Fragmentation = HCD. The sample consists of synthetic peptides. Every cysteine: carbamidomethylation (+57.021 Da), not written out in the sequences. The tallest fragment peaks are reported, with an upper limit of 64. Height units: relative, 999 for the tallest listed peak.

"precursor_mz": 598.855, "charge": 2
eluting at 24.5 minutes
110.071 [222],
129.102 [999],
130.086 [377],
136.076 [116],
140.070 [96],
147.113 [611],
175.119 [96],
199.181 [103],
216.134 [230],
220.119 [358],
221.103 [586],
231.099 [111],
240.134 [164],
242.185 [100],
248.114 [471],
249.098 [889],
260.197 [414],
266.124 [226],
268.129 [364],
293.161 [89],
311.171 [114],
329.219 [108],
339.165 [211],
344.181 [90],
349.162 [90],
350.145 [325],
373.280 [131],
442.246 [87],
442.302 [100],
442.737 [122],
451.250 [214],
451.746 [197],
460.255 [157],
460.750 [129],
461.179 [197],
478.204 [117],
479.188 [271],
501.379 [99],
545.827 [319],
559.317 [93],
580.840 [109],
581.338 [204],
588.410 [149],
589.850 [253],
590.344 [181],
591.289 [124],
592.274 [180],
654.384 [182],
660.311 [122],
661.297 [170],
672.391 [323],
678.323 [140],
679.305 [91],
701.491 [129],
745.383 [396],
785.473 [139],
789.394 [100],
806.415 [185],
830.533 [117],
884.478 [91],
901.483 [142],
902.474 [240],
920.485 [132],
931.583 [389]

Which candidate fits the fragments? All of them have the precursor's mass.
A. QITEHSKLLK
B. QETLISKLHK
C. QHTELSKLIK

The answer is C, QHTELSKLIK. Tally of matched b and y ions: 5 for A, 1 for B and 9 for C.

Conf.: near certain
Matched peaks:
110.07  imm(H)
129.10  y1-H2O
130.09  y1-NH3
147.11  y1
216.13  internal-SK
231.10  internal-TE
242.19  y2-H2O
248.11  b2-H2O
249.10  b2-NH3
260.20  y2
266.12  b2
329.22  internal-LSK
344.18  internal-TEL
349.16  b3-H2O
350.15  b3-NH3
373.28  y3
442.30  internal-LSKL
460.26  b8-H2O++
460.75  b8-NH3++
478.20  b4-H2O
479.19  b4-NH3
501.38  y4
588.41  y5
589.85  precursor-H2O++
590.34  precursor-NH3++
591.29  b5-H2O
592.27  b5-NH3
678.32  b6-H2O
679.31  b6-NH3
701.49  y6
806.42  b7-H2O
830.53  y7
920.49  b8-NH3
931.58  y8